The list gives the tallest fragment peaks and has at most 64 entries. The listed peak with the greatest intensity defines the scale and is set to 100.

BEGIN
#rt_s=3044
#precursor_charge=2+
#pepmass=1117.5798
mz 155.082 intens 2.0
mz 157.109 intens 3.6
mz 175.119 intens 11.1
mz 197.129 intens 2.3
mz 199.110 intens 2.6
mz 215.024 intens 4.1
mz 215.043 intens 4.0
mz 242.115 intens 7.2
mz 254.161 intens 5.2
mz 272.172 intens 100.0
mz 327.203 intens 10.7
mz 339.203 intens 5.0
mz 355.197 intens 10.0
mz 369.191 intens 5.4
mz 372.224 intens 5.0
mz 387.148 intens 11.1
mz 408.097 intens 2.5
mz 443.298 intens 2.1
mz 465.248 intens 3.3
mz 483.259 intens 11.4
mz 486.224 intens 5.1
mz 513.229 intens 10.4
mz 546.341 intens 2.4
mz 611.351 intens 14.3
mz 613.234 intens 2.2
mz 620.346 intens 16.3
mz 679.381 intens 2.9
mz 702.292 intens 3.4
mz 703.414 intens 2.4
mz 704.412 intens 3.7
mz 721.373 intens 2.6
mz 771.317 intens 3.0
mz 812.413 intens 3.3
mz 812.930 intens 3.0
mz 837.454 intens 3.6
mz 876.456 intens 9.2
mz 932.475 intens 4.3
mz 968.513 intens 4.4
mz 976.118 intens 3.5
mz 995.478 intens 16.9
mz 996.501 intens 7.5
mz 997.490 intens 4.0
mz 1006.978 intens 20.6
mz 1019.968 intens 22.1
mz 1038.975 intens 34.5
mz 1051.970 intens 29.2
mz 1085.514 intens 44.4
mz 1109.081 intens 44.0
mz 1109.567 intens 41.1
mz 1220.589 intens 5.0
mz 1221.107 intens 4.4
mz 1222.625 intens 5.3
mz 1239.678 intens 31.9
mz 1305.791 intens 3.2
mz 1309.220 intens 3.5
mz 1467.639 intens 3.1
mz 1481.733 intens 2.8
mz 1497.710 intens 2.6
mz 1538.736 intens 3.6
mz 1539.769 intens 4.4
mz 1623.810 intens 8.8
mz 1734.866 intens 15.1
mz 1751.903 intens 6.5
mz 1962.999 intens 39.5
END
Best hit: SGPLQPVNSDSALNSRPLEPR [0.99]
Mods: none; Monoisotopic mass: 2233.1451 Da; Error: -0.0 ppm; Matched intensity: 57%; Bonds covered: 10 of 20; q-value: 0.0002; From protein: Rac GTPase-activating protein 1 (Racgap1, Q9WVM1); Location: 250-270; Order not fixed by the main ion series: S1-P3, P6-V7, S9-D10, S11-L13, N14-R16, P17-E19
Fragment ions:
mz,ion
155.082,internal GP
157.109,y1-H2O
175.119,y1
197.129,internal PV
242.115,b3
254.161,y2-H2O
272.172,y2
327.203,a4
339.203,internal PLQ
355.197,b4
465.248,b5-H2O
483.259,b5
513.229,internal PVNSD
611.351,y5
620.346,y11²⁺
679.381,b7
721.373,y13²⁺
812.413,b16²⁺
837.454,y7-NH3
876.456,y16²⁺
968.513,y8
995.478,b10
1109.081,precursor-NH3²⁺
1239.678,y11
1538.736,y14-NH3
1623.810,b16
1734.866,y16-NH3
1751.903,y16
1962.999,b19

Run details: This one is from Mus musculus. Enzyme used for proteolysis: trypsin. Instrument used: Q Exactive HF-X. Fragmentation used: HCD.